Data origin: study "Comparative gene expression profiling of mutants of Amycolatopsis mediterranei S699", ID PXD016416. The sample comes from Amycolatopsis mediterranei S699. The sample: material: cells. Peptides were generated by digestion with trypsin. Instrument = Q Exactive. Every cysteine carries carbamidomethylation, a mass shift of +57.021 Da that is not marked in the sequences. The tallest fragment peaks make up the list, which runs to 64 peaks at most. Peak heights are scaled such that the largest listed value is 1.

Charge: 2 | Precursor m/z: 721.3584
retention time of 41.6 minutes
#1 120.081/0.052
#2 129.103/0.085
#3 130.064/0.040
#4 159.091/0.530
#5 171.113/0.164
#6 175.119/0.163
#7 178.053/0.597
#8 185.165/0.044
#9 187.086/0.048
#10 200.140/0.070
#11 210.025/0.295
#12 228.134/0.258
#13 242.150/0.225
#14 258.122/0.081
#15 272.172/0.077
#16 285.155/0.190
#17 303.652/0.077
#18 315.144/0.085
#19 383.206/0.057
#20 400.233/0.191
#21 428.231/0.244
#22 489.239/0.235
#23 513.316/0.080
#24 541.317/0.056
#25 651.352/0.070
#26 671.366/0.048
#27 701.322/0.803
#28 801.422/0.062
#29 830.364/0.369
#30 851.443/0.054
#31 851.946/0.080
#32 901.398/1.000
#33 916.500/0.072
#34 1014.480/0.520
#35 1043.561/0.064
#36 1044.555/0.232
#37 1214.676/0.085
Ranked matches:
1. LGAWLAEPDNAER | very strong, 99%
Molecular formula: C63H96N18O21
Calculated monoisotopic mass: 1440.6997 Da
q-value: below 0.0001
Protein match: DUF445 domain-containing protein (RAM_02160, A0A9R0U5V5)
Precursor neutral mass: 1440.702 Da
Residues whose order the peaks leave open: L1-G2, P8-D9, N10-E12
Fragment assignments:
#1 120.081/0.052 <?>
#2 129.103/0.085 <?>
#3 130.064/0.040 <?>
#4 159.091/0.530 <immonium W>
#5 171.113/0.164 <b2>
#6 175.119/0.163 <y1>
#7 178.053/0.597 <?>
#8 185.165/0.044 <?>
#9 187.086/0.048 <?>
#10 200.140/0.070 <?>
#11 210.025/0.295 <?>
#12 228.134/0.258 <?>
#13 242.150/0.225 <b3>
#14 258.122/0.081 <internal-AW>
#15 272.172/0.077 <?>
#16 285.155/0.190 <?>
#17 303.652/0.077 <?>
#18 315.144/0.085 <internal-GAW>
#19 383.206/0.057 <?>
#20 400.233/0.191 <a4>
#21 428.231/0.244 <b4>
#22 489.239/0.235 <y4>
#23 513.316/0.080 <a5>
#24 541.317/0.056 <b5>
#25 651.352/0.070 <?>
#26 671.366/0.048 <?>
#27 701.322/0.803 <y6>
#28 801.422/0.062 <?>
#29 830.364/0.369 <y7>
#30 851.443/0.054 <?>
#31 851.946/0.080 <?>
#32 901.398/1.000 <y8>
#33 916.500/0.072 <?>
#34 1014.480/0.520 <y9>
#35 1043.561/0.064 <?>
#36 1044.555/0.232 <?>
#37 1214.676/0.085 <?>